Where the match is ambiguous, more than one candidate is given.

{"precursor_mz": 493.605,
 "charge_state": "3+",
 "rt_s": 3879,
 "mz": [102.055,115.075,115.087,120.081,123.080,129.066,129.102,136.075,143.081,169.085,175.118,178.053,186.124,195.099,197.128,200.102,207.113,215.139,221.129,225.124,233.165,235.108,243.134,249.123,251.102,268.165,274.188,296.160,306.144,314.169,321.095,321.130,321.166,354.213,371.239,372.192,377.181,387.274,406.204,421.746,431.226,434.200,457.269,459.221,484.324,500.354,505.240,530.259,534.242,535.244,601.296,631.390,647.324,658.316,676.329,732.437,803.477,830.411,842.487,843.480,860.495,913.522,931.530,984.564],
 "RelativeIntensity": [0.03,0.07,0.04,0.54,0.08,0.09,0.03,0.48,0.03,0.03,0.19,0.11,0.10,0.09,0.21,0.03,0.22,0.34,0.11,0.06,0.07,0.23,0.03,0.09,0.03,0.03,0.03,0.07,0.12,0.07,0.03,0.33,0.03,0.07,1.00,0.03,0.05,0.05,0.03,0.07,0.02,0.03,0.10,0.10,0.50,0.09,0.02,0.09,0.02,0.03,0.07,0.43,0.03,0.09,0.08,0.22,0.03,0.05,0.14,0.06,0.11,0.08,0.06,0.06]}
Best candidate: EIAYAAGATFLPVR
Posterior probability: 99%
Next best: -
Molecular formula: C69H107N17O19; Calculated monoisotopic mass: 1477.7929 Da; Intensity explained: 84%; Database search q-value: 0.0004; Protein match: Kelch-like protein 40 (Klhl40, Q9D783); Observed mass: 1477.793 Da; Order not fixed by the main ion series: E1-I2, Y4-A5
Ion assignments: 371.239 is y3, 120.081 is imm F, 484.324 is y4, 136.075 is imm Y, 631.390 is y5, 215.139 is a2, 235.108 is internal AY, 207.113 is internal AY-28, 732.437 is y6, 197.128 is internal PV, 175.118 is y1, 842.487 is y8-18, 306.144 is internal AYA, 221.129 is internal TF-28, 860.495 is y8, 459.221 is b4-18, 186.124 is y3^2, 457.269 is y9-18^2, 129.066 is internal AG, 249.123 is internal TF, 658.316 is b7-18, 530.259 is b5-18, 913.522 is y9-18, 676.329 is b7, 601.296 is b6-18, 421.746 is y8-18^2, 296.160 is b3-18, 314.169 is b3, 354.213 is y3-17, 225.124 is b2-18, 931.530 is y9, 843.480 is y8-17, 984.564 is y10-18, 377.181 is internal AYAA, 830.411 is b9-18, 115.087 is internal AA-28, 803.477 is y7, 200.102 is internal AAG, 143.081 is internal AA, 102.055 is a1, 243.134 is b2, 274.188 is y2

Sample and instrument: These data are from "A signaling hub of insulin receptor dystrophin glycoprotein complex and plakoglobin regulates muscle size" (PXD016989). The sample analysed here came from Mus musculus. Sample conditions: extract: anion exchange (Resource Q) protein complex fraction, SDS-PAGE lane in-gel digest. The protease here was trypsin. MS instrument: Q Exactive | fragmentation: HCD.